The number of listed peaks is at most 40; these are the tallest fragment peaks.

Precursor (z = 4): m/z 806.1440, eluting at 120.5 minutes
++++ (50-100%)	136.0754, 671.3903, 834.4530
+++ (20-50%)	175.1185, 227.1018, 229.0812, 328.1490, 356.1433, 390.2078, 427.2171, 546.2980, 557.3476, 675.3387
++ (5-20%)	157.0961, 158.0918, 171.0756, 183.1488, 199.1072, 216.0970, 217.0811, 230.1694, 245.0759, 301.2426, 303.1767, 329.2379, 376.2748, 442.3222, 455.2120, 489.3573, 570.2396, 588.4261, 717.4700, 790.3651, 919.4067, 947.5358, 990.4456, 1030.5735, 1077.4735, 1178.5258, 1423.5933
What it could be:
- (tmt)-VLDNYLTSPLPEEVDETSAEDEGVSQR	99%
Molecular formula: C134[13C]4H218N33[15N]O54
Calculated mass: 3220.5462 Da
Precursor mass error: +0.2 ppm
Protein: Chloride intracellular channel protein 1 (CLIC1, O00299)
Position in protein: 139-165
Taxon: Homo sapiens
Interpreted peaks:
ion	m/z
imm Y	136.08
internal-GV	157.10
y1-NH3+	158.09
y1+	175.12
internal-PE-CO	199.11
internal-SQ	216.10
internal-DE-CO	217.08
internal-PE	227.10
cleaved tag	230.17
internal-DE	245.08
a1+	301.24
y2+	303.18
b1+	329.24
internal-PEE	356.14
y3+	390.21
b2+	442.32
internal-PEEV	455.21
y5+	546.30
b3+	557.35
internal-PEEVD	570.24
b4+	671.39
y6+	675.34
y7+	790.37
b5+	834.45
y8+	919.41
b6+	947.54
y9+	990.45
b7-H2O+	1030.57
y10+	1077.47
y11+	1178.53

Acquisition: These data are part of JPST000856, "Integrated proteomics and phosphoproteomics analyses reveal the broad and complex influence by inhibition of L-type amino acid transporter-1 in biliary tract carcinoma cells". Organism: Homo sapiens. Experimental condition: strain: KKU-100; material: biliary tract cancer cells; extract: whole proteome. Digestion of the proteins employed trypsin. The peptides were measured on Q Exactive.